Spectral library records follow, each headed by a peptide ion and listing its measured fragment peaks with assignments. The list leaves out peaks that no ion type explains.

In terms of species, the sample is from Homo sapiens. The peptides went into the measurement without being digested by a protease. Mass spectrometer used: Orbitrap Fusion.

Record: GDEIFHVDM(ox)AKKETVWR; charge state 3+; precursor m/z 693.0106
102.055 1 imm. E
110.071 2 imm. H
173.056 8 b(2)
175.119 2 y(1)
285.135 5 internal FH
302.098 18 b(3)
384.200 1 internal FHV
409.730 2 y(6)++
415.185 2 b(4)
460.266 2 y(3)
550.815 4 y(9)-CH4SO++
561.315 7 y(4)
582.813 6 y(9)++
635.664 3 y(15)+++
671.313 2 a(6)
671.679 23 precursor-CH4SO+++
690.360 6 y(5)
699.309 3 b(6)
798.373 2 b(7)
818.452 26 y(6)
888.467 6 y(14)++
913.403 3 b(8)
946.546 3 y(7)
1017.587 2 y(8)
1060.441 2 b(9)
1067.474 3 b(10)-CH4SO
1131.470 2 b(10)
1215.647 7 y(10)-CH4SO
1279.642 11 y(10)
1314.715 14 y(11)-CH4SO
1378.709 39 y(11)
1515.770 44 y(12)
1598.847 47 y(13)-CH4SO
1662.843 63 y(13)
1886.948 6 y(15)-H2O
2077.015 100 precursor
Match confidence: high